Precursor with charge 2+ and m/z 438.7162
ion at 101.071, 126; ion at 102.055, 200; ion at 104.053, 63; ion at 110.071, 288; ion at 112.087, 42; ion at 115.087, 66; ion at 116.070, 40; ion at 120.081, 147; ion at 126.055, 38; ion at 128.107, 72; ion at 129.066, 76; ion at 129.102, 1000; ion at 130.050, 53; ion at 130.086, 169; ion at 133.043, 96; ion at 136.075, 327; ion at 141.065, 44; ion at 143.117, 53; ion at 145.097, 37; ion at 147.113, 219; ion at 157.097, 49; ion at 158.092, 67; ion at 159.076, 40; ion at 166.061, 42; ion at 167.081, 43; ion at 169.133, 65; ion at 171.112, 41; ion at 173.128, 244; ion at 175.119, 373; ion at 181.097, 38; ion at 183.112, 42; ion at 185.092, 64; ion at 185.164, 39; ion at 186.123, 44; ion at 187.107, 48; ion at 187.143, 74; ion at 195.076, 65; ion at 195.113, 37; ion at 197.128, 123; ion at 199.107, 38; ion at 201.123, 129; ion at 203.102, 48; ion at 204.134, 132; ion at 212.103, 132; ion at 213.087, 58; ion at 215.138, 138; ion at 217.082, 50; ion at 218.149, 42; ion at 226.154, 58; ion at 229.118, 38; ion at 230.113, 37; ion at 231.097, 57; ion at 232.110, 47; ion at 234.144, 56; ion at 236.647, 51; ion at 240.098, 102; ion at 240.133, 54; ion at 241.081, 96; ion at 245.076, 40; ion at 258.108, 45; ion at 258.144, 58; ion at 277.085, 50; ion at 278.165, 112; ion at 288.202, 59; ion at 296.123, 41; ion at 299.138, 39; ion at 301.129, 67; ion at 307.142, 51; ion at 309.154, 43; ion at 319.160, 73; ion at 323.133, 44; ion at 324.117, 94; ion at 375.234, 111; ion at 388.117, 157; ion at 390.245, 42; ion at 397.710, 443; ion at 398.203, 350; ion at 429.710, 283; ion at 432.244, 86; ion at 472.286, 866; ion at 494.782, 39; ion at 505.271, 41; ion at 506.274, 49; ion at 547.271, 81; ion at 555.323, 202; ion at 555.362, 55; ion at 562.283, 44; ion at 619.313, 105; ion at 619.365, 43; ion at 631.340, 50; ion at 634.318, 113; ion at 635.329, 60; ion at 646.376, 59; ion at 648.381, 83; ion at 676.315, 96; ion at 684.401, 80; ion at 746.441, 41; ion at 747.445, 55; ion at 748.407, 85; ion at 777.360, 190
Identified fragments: y4+ (472.286) | y1+ (175.119) | precursor-H2O++ (429.710) | y5-CH4SO+ (555.323) | imm E (102.055) | b3-NH3+ (388.117) | a1+ (101.071) | y3+ (375.234) | b2-H2O+ (240.098) | b2-NH3+ (241.081) | y1-NH3+ (158.092) | imm M (104.053) | y2+ (288.202) | y4++ (236.647) | b2+ (258.108) | imm R-NH3 (112.087) | a2+ (230.113)
Call: QEM(+15.99)PSIR
Match confidence: confident, 98%
Also possible: none in contention
Modifications: oxidation on M3
Elemental formula: C35H61N11O13S
Monoisotopic mass: 875.4171 Da
Error: +0.8 ppm
Bonds covered: 5 of 6
Protein match: Mucin-5AC-like (LOC116293413, A0A6P8HLS4)
Order taken from the database: Q1-E2

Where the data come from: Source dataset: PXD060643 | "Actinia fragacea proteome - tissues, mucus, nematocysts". Species sampled: Actinia fragacea. Conditions of this sample: extract: SDT buffer protein extract, trypsin digest. Enzymatic digestion was performed using trypsin. MS/MS acquired on Q Exactive HF.